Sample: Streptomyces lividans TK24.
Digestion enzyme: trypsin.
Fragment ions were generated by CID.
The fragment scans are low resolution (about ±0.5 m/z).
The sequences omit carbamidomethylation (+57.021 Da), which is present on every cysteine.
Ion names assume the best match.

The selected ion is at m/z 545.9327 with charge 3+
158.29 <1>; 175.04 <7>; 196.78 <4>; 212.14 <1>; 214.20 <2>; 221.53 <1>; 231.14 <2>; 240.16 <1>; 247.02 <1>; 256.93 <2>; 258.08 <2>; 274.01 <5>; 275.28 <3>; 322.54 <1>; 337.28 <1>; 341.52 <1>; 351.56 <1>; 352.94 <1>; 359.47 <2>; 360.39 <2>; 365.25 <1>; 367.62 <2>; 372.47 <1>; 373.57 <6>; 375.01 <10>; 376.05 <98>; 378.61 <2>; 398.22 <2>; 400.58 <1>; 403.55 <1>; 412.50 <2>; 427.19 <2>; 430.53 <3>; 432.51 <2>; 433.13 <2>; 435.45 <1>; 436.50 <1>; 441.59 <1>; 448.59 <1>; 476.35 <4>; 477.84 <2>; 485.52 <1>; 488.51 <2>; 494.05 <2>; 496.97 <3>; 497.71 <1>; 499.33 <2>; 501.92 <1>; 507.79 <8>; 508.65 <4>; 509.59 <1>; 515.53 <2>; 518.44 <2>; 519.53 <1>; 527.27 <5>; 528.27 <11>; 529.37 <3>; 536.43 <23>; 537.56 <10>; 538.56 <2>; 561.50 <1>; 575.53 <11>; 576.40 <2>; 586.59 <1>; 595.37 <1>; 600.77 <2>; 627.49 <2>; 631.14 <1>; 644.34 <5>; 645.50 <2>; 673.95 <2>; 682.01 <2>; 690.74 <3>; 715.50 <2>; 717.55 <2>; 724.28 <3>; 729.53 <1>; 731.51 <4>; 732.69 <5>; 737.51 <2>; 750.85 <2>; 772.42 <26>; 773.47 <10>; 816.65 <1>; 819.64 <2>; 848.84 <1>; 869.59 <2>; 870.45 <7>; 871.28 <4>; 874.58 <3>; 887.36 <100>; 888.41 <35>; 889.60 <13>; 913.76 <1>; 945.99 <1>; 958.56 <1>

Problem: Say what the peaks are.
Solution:
175.04	y1 +R
536.43	y4 +YVV
496.97	y9^2
732.69	y13^2
507.79	y14^3 +G
644.34	b6
772.42	b8 +AG
887.36	b9 +D
375.01	y10^3 or y6^2
537.56	y4 iso1
645.50	b6 iso1
773.47	b8 iso1
888.41	b9 iso1

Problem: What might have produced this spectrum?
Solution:
1) DGGEREAGDGRYVVR [high]

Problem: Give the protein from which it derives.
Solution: Secreted protein (SLIV_22195, A0ABN4E2E2), residues 278 to 292.

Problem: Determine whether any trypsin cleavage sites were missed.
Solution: Yes: after R5 and R11 (2 in all).

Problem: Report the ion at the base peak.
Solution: m/z 887.36 is identified as b9, representing the first 9 residues (DGGEREAGD), charge 1+.